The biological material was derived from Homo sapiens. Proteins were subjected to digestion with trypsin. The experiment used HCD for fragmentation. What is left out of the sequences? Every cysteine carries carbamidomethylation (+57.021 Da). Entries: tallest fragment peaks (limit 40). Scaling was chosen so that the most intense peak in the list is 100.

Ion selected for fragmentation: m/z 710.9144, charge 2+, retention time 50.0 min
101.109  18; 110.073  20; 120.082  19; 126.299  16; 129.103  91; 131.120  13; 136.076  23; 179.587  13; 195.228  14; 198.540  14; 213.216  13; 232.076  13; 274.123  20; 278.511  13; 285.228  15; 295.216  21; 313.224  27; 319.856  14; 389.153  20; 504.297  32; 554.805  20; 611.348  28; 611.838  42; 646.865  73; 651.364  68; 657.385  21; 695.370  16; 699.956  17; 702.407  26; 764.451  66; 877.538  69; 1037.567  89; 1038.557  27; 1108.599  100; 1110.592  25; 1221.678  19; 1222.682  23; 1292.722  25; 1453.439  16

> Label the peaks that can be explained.
mz,ion
504.297,y5
651.364,y6 +F
764.451,y7 +L
877.538,y8 +L
1037.567,y9 +C
1108.599,y10 +A
554.805,y10^2+
1221.678,y11 +I
611.348,y11^2+
1292.722,y12 +A
646.865,y12^2+
313.224,b3 +KAI
657.385,b6 +ACL
129.103,y1-H2O
295.216,b3-H2O
101.109,a1
285.228,a3
702.407,precursor-NH3^2+
232.076,AC internal
274.123,CL internal
120.082,Imm-F
1222.682,y11 isotope

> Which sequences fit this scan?
KAIACLLFGGSRK 0.99

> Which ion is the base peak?
m/z 1108.599 is y10: the last 10 residues (ACLLFGGSRK), charge 1+.